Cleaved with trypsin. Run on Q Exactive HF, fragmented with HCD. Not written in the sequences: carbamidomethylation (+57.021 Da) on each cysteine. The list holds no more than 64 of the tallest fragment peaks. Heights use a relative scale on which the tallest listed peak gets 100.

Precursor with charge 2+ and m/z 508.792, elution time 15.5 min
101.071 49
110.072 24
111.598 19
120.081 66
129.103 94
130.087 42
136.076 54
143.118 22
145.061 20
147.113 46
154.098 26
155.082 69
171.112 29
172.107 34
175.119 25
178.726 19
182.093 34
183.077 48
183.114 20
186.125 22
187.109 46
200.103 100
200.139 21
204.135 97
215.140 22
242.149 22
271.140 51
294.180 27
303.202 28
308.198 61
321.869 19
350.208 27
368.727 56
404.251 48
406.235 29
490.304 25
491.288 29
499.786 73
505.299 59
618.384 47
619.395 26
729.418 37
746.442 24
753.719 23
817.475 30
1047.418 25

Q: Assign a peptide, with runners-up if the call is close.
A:
- QAAQLTTVGK - 0.99

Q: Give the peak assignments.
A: 101.071 -> a1 | 129.103 -> y1-18 | 130.087 -> y1-17 | 147.113 -> y1 | 172.107 -> a2 | 182.093 -> b2-18 | 183.077 -> b2-17 | 186.125 -> y2-18 | 187.109 -> y2-17 | 200.103 -> b2 | 204.135 -> y2 | 215.140 -> int. LT | 242.149 -> int. QL | 271.140 -> b3 | 303.202 -> y3 | 404.251 -> y4 | 499.786 -> prec-18^2+ | 505.299 -> y5 | 618.384 -> y6 | 729.418 -> y7-17 | 746.442 -> y7 | 817.475 -> y8

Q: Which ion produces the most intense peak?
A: That's b2 at m/z 200.103, in other words the first 2 residues (QA), charge 1+.

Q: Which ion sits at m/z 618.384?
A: Ion y6 is the peak at m/z 618.384: the last 6 residues (LTTVGK), charge 1+.